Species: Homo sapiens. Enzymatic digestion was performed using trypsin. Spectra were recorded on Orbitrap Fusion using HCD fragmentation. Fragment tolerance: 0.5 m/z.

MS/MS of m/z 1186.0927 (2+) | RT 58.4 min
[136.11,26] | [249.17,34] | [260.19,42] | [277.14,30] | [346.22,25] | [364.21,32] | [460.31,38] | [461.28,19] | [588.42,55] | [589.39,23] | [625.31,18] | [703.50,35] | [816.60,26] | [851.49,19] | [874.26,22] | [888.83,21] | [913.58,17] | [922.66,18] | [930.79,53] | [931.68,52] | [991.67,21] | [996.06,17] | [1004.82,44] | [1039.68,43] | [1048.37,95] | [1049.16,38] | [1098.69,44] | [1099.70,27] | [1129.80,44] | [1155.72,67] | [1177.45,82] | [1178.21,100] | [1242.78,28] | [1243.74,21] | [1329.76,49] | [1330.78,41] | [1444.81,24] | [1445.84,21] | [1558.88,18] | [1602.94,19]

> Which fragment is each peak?
- y2+ +LK, 260.19
- y4+ +SI, 460.31
- y5+ +K, 588.42
- y6+ +D, 703.50
- y7+ +L, 816.60
- y10+ +PAN, 1098.69
- y11+ +G, 1155.72
- y12+ +S, 1242.78
- y13+ +S, 1329.76
- y14+ +D, 1444.81
- y15+ +N, 1558.88
- y17++ +ST, 874.26
- y19++ +FN, 1004.82
- y20++ +S, 1048.37
- y21++ +Y, 1129.80
- b2+ +IY, 277.14
- b3+ +S, 364.21
- b5+ +FN, 625.31
- y8-NH3+, 913.58
- b3-H2O+, 346.22
- a2+, 249.17
- y8+ or y18++, 930.79
- precursor-H2O++, 1177.45
- imm Y, 136.11
- y5+ 13C, 589.39
- y10+ 13C, 1099.70
- y12+ 13C, 1243.74
- y13+ 13C, 1330.78
- y14+ 13C, 1445.84

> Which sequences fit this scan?
IYSFNSTNDSSGPANLDKSILK
Confidence: 99%

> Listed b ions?
b2, b3 and b5.

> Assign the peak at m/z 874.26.
The signal at m/z 874.26 corresponds to y17++, namely the last 17 residues (STNDSSGPANLDKSILK), charge 2+.